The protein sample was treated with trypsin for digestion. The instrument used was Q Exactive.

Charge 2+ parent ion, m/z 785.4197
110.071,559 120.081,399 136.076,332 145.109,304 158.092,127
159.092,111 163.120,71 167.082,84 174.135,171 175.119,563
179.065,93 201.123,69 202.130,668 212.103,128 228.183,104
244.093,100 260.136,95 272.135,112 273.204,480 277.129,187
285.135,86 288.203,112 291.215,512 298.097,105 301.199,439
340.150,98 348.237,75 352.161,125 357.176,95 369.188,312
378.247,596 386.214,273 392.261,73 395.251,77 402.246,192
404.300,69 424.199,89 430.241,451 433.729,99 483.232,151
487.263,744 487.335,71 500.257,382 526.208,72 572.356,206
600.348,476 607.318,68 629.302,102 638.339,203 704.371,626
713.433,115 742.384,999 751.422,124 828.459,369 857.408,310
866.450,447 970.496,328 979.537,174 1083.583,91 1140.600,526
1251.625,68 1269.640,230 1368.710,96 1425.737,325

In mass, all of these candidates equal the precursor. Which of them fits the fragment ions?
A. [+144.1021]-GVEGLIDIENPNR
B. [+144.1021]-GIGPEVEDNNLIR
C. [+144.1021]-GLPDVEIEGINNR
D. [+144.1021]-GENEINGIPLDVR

[+144.1021]-GVEGLIDIENPNR (A).

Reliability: 99%
Assignments:
175.119 y1
386.214 y3
500.257 y4
629.302 y5
742.384 y6
857.408 y7
970.496 y8
1083.583 y9
1140.600 y10
1269.640 y11
1368.710 y12
202.130 b1
301.199 b2
430.241 b3
487.263 b4
600.348 b5
713.433 b6
828.459 b7
158.092 y1-NH3
272.135 y2-NH3
369.188 y3-NH3
483.232 y4-NH3
1251.625 y11-H2O
174.135 a1
273.204 a2
402.246 a3
572.356 a5
212.103 int NP
244.093 int EN
357.176 int IEN
145.109 tag ion